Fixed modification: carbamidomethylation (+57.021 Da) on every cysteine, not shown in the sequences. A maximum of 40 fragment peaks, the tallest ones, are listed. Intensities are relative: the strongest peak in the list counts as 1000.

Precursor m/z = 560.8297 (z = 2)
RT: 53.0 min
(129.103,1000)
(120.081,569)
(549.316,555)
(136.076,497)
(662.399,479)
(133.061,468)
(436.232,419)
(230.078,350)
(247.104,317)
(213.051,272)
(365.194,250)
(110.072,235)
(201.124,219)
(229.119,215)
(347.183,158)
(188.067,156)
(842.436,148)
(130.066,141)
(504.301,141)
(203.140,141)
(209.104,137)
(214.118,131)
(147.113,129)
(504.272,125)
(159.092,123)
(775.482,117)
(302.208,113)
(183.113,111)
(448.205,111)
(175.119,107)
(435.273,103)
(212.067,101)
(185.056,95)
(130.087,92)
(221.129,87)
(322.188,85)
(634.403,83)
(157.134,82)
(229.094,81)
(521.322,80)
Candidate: NLHALILVNN
Confidence: near certain
Molecular formula: C50H85N15O14; Error: +4.3 ppm; Share of listed intensity explained: 43%; Bonds covered: 7 of 9; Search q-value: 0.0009; Species: Equus caballus; Measured neutral mass: 1119.645 Da
Peak annotations: 110.072 -> imm(H), 133.061 -> y1, 229.094 -> y2-18, 230.078 -> y2-17, 247.104 -> y2, 322.188 -> internal LHA, 347.183 -> b3-18, 365.194 -> b3, 435.273 -> internal LHAL, 436.232 -> b4, 521.322 -> a5, 549.316 -> b5, 634.403 -> a6, 662.399 -> b6, 775.482 -> b7

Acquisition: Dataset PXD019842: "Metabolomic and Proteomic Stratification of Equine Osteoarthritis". Sample: Equus caballus. Recorded for this sample: material: synovial fluid; extract: ProteoMiner depleted. Proteolysis: trypsin. Acquisition instrument: Q Exactive.